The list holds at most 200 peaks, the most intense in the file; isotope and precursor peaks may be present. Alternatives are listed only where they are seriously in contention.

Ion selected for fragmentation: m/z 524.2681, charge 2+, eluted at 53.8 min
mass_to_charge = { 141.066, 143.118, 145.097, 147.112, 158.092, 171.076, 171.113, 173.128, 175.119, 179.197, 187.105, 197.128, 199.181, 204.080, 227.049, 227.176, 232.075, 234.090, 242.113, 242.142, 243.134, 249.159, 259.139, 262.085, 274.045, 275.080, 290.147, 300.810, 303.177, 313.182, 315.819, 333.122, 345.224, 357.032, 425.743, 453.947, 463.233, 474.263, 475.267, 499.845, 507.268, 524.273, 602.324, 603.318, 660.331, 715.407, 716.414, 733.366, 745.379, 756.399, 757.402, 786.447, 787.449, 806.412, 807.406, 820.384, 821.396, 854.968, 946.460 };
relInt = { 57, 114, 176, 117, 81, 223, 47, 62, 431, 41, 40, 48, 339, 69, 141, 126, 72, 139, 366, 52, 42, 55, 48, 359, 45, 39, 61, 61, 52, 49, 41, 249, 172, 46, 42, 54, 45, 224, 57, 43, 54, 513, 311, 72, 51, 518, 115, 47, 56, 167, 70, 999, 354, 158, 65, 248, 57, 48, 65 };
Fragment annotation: y7 (786.447) | y6 (715.407) | y1 (175.119) | b2 (262.085) | y7 M+1 (787.449) | y5 (602.324) | b3 (333.122) | y4 (474.263) | y3 (345.224) | a2 (234.090) | y6 M+1 (716.414) | internal-GL-CO (143.118) | y1-NH3 (158.092) | internal-C[Carbamidomethyl]A (232.075) | internal-C[Carbamidomethyl]A-CO (204.080) | y4 M+1 (475.267) | internal-GL (171.113)
Leading candidate: TC[Carbamidomethyl]ALQEGLR
Match confidence: very high, 99%
Other contenders: nothing close
PTMs: carbamidomethylation on C2; Chemical formula: C42H74N14O15S; Calculated mass: 1046.5179 Da; Precursor mass error: +3.6 ppm; Matched intensity: 51%; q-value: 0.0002; Protein match: Formimidoyltransferase-cyclodeaminase (Ftcd, O88618); Species: Rattus norvegicus

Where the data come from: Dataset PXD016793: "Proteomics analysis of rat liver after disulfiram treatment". The sample was prepared from Rattus norvegicus. Digest: trypsin. Note that the data were acquired on Q Exactive with HCD fragmentation.